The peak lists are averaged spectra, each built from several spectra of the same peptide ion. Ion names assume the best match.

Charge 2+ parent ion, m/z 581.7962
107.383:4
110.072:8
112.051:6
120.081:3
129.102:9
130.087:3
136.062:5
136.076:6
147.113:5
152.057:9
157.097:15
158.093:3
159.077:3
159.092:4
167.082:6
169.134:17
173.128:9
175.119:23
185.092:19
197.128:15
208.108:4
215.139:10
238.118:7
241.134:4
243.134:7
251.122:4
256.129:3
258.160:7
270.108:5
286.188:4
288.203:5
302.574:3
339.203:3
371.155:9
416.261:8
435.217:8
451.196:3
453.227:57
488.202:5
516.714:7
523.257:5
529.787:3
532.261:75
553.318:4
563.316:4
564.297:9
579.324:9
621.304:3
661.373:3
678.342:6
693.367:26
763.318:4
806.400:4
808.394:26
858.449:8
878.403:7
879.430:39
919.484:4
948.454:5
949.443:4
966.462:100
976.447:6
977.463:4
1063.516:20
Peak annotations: imm. Y 136.076 | PS-CO internal 157.097 | y1-NH3 158.093 | SA internal 159.077 | PS-H2O internal 167.082 | a2 169.134 | y1 175.119 | PS internal 185.092 | b2 197.128 | PSA-H2O internal 238.118 | PSA internal 256.129 | y2 288.203 | PSAD internal 371.155 | y3 416.261 | y9-H2O++ 523.257 | y9++ 532.261 | y4 579.324 | y5 693.367 | y6 808.394 | y7 879.430 | y8-H2O 948.454 | y8-NH3 949.443 | y8 966.462 | y9 1063.516
Shortlist:
1. VPSADNYQLR, probability 0.99
PTMs: none
Calculated monoisotopic mass: 1161.5778 Da
Backbone bonds with an ion: 9 of 9
Stretches of unproven order: none

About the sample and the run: Sample from Escherichia coli. The method of fragmentation was HCD.